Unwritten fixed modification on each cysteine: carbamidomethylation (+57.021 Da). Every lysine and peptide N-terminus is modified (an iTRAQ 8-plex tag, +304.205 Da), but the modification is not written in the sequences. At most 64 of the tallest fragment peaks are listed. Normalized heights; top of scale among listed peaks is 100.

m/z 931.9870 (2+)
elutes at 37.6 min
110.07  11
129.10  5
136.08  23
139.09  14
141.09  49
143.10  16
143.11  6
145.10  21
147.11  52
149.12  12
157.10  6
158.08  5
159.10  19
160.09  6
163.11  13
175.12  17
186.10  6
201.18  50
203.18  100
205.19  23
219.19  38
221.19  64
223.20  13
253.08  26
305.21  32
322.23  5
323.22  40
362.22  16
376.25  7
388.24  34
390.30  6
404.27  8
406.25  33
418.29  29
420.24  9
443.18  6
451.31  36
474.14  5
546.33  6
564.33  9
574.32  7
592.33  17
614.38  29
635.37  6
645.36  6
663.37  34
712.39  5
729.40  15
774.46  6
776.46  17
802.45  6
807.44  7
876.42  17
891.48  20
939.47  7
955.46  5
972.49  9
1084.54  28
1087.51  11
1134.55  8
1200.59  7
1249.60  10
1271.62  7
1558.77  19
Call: TWAIDQDDYK
Conf.: 99%
Formula: C70[13C]14H127N19[15N]2O26; Intensity explained: 27%; Bond coverage: 8 of 9; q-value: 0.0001; Protein match: Chitinase 1 (C7M84_004890, A0A3R7MAG0); Organism: Penaeus vannamei; Precursor neutral mass: 1861.959 Da; Peptide ends: one end was not made by the enzyme; Stretches of unproven order: Q6-D7
Peaks accounted for: 136.08 Imm-Y, 406.25 b1, 451.31 y1, 474.14 internal DQDD, 564.33 a2, 574.32 b2-H2O, 592.33 b2, 614.38 y2, 635.37 a3, 645.36 b3-H2O, 663.37 b3, 712.39 y3-NH3, 729.40 y3, 776.46 b4, 891.48 b5, 955.46 y5-NH3, 972.49 y5, 1087.51 y6, 1134.55 b7, 1200.59 y7, 1249.60 b8, 1271.62 y8

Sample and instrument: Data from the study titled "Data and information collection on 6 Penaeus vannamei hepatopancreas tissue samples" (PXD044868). The sample originates from Penaeus vannamei. Conditions of this sample: material: hepatopancreas; treatment: white spot syndrome virus infection; time: 12 h post infection. Protease used: trypsin. Instrument used: Q Exactive HF.